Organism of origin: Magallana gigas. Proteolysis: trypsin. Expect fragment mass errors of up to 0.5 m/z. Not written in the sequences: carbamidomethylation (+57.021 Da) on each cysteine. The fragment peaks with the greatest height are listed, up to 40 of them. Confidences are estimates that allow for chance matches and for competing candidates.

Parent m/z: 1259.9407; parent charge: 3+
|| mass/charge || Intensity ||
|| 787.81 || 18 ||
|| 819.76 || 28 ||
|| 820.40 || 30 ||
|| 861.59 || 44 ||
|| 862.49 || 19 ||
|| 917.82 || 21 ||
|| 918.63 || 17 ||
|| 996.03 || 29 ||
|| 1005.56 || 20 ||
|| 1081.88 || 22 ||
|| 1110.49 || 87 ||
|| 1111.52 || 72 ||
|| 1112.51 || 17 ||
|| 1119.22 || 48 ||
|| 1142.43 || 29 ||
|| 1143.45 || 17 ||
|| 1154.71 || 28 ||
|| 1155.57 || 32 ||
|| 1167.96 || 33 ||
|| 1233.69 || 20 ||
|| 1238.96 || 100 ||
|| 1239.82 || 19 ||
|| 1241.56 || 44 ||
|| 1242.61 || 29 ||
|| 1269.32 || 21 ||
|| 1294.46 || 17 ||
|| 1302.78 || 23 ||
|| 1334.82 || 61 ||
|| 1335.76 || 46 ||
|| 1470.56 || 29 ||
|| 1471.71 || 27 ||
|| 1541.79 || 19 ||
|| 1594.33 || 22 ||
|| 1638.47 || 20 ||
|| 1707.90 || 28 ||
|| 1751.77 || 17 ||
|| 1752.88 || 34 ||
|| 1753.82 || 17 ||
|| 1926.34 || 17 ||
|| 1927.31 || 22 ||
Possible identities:
  [-17.0265]-QM[+15.9949]PVHYGSQDLHFVTISSPLATQMPQASGAAYAFK, probability 60%
Precursor neutral mass: 3776.800 Da
What each peak is: 819.76: b14++; 917.82: y26+++ or b16-H2O++; 1110.49: y11; 1111.52: y11 isotope; 1119.22: b20++; 1142.43: b10; 1143.45: b10 isotope; 1154.71: b21++; 1241.56: y12; 1242.61: y12 isotope; 1269.32: b23++; 1334.82: b24++; 1470.56: y14; 1471.71: y14 isotope; 1541.79: y15; 1638.47: b14; 1751.77: y17